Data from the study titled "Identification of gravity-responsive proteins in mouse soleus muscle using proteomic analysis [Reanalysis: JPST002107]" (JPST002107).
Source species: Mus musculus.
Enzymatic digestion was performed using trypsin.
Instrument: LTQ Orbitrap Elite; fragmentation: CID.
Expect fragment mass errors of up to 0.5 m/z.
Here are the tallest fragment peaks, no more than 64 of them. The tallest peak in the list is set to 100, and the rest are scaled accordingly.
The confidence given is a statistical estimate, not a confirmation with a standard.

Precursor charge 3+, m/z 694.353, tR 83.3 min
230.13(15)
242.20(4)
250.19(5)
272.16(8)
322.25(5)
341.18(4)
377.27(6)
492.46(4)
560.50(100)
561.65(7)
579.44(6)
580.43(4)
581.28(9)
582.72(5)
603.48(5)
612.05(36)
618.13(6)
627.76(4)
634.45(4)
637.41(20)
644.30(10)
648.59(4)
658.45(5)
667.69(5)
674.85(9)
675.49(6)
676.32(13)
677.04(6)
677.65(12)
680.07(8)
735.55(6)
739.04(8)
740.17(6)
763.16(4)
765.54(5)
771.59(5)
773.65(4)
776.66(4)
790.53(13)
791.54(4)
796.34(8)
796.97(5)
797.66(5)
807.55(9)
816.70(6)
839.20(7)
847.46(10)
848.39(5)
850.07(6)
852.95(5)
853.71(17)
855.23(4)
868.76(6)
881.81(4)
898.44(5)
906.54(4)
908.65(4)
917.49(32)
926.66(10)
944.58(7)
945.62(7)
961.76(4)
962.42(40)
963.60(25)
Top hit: (+57.02)-DGFIDKNDLRDTFAALGR
Assignment confidence: 0.65
Lower-ranked matches: D(+57.02)GFIDKNDLRDTFAALGR - 0.05
These differ only in where the modification sits.
Neutral mass: 2080.037 Da
Ion assignments, taking the likeliest candidate:
230.13(15) [b2]
242.20(4) [unknown]
250.19(5) [unknown]
272.16(8) [unknown]
322.25(5) [unknown]
341.18(4) [unknown]
377.27(6) [b3]
492.46(4) [unknown]
560.50(100) [y10^2]
561.65(7) [unknown]
579.44(6) [unknown]
580.43(4) [unknown]
581.28(9) [unknown]
582.72(5) [unknown]
603.48(5) [unknown]
612.05(36) [unknown]
618.13(6) [unknown]
627.76(4) [unknown]
634.45(4) [y6]
637.41(20) [y17^3]
644.30(10) [unknown]
648.59(4) [unknown]
658.45(5) [unknown]
667.69(5) [unknown]
674.85(9) [y12^2]
675.49(6) [unknown]
676.32(13) [unknown]
677.04(6) [unknown]
677.65(12) [unknown]
680.07(8) [unknown]
735.55(6) [y7]
739.04(8) [y13^2]
740.17(6) [unknown]
763.16(4) [unknown]
765.54(5) [unknown]
771.59(5) [unknown]
773.65(4) [unknown]
776.66(4) [unknown]
790.53(13) [unknown]
791.54(4) [unknown]
796.34(8) [y14^2]
796.97(5) [unknown]
797.66(5) [unknown]
807.55(9) [unknown]
816.70(6) [unknown]
839.20(7) [unknown]
847.46(10) [b7]
848.39(5) [b7+i]
850.07(6) [unknown]
852.95(5) [y15^2]
853.71(17) [unknown]
855.23(4) [unknown]
868.76(6) [unknown]
881.81(4) [unknown]
898.44(5) [unknown]
906.54(4) [unknown]
908.65(4) [unknown]
917.49(32) [unknown]
926.66(10) [y16^2]
944.58(7) [unknown]
945.62(7) [unknown]
961.76(4) [unknown]
962.42(40) [b8]
963.60(25) [b8+i]